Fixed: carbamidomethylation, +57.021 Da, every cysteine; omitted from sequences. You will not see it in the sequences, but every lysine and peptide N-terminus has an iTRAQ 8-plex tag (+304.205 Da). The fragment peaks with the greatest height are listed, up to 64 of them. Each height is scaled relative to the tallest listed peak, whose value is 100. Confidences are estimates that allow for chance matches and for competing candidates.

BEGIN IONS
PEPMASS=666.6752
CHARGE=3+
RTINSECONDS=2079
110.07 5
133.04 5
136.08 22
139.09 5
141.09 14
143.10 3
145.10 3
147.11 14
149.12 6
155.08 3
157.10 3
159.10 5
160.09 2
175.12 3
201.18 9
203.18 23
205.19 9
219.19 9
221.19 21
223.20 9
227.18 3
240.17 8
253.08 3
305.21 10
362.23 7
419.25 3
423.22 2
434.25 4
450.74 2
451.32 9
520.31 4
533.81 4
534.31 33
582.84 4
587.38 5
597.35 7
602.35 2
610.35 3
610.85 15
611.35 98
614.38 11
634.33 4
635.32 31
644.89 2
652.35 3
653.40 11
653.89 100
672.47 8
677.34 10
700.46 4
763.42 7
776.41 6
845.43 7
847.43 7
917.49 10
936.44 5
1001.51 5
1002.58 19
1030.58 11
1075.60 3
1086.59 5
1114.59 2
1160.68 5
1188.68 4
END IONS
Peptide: EAGDVCYADVYK, secure
Mods: only the fixed ones
Chemical formula: C74[13C]14H136N20[15N]2O28S
Calculated mass: 1997.0026 Da
Error: +0.6 ppm
Explained intensity: 17%
Bonds covered: 6 of 11
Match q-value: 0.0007
Observed mass: 1997.004 Da
Annotated peaks: immonium C(cam) (133.04), immonium Y (136.08), b1 (434.25), y1 (451.32), a3 (534.31), y2-NH3 (597.35), y2 (614.38), b4 (677.34), b5 (776.41), b6 (936.44)

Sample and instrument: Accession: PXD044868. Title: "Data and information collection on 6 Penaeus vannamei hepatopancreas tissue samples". The specimen is from Penaeus vannamei. Sample details: material: hepatopancreas; treatment: white spot syndrome virus infection; time: 12 h post infection. Digestion: trypsin. Instrument used: Q Exactive HF.